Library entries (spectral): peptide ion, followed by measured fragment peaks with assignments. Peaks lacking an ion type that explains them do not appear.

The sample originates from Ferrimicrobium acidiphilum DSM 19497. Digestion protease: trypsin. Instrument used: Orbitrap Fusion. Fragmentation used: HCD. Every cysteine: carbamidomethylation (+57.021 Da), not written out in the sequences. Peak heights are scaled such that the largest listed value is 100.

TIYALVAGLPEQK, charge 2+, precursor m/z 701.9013
(136.075 12) Imm-Y / (147.113 3) y1 / (187.144 51) a2 / (207.112 4) int YA-28 / (215.139 25) b2 / (227.102 3) int PE / (235.107 11) int YA / (257.160 4) y2-18 / (258.144 5) y2-17 / (268.165 4) int GLP /
(275.171 12) y2 / (284.196 2) int ALV / (348.191 13) int IYA / (355.160 10) int PEQ / (360.190 3) b3-18 / (378.202 19) b3 / (386.206 2) y3-18 / (431.228 13) b4-18 / (447.258 5) int YALV / (449.239 22) b4 /
(483.258 5) y4-18 / (484.242 5) y4-17 / (501.267 100) y4 / (544.314 13) b5-18 / (562.327 4) b5 / (614.352 8) y5 / (643.377 5) b6-18 / (661.392 3) b6 / (671.372 46) y6 / (714.416 2) b7-18 /
(742.409 74) y7 / (771.441 3) b8-18 / (841.477 52) y8 / (954.562 32) y9 / (1025.599 24) y10 / (1188.661 39) y11
ID confidence: 0.99